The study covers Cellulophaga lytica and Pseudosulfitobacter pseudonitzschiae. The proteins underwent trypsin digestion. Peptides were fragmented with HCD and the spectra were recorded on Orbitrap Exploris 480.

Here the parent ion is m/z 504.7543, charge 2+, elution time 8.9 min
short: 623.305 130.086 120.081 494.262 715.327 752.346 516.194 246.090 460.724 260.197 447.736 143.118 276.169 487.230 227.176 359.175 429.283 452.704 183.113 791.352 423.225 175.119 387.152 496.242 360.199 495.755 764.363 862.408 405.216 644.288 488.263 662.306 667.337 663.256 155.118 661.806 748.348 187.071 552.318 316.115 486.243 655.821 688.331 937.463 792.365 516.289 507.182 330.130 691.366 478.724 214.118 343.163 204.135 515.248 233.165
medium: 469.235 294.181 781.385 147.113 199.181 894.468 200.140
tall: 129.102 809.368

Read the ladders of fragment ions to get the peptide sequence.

At charge 2+, a precursor m/z of 504.7543 gives a neutral mass of 1007.494 Da.

The y series is read from the C-terminus and starts from water plus a proton (19.018):
y1 147.113: +128.095 = K
y2 294.181: +147.068 = F
y3 423.225: +129.044 = E
y4 494.262: +71.037 = A
y5 623.305: +129.043 = E
y6 752.346: +129.041 = E
y7 809.368: +57.022 = G
y8 937.463: +128.095 = K
Taking the last y ion from MH+ leaves 71.04 = A

From the N-terminus, the b series, with one proton (1.007) as its origin:
b2 200.140: +199.133 = perhaps A + K (order unknown)
b(n) 515.248: +315.108 = perhaps E + W (order unknown)
b(n) 715.327: +200.079 = perhaps A + E, or C + P (order unknown)
MH+ minus water minus the last b ion: 275.16 = perhaps F + K (order unknown)

The peptide in the match is AKGEEAEFK, at 1007.492 Da by calculation.

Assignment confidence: 99%
Labelled peaks:
- 120.081: Imm-F
- 129.102: y1-H2O
- 130.086: y1-NH3
- 147.113: y1
- 183.113: b2-NH3
- 187.071: internal GE
- 200.140: b2
- 276.169: y2-H2O
- 294.181: y2
- 316.115: internal GEE
- 330.130: internal EEA
- 387.152: internal GEEA
- 405.216: y3-H2O
- 423.225: y3
- 460.724: y8-NH3 2+
- 469.235: y8 2+
- 494.262: y4
- 496.242: precursor-NH3 2+
- 515.248: b5
- 623.305: y5
- 715.327: b7
- 752.346: y6
- 791.352: y7-H2O
- 809.368: y7
- 937.463: y8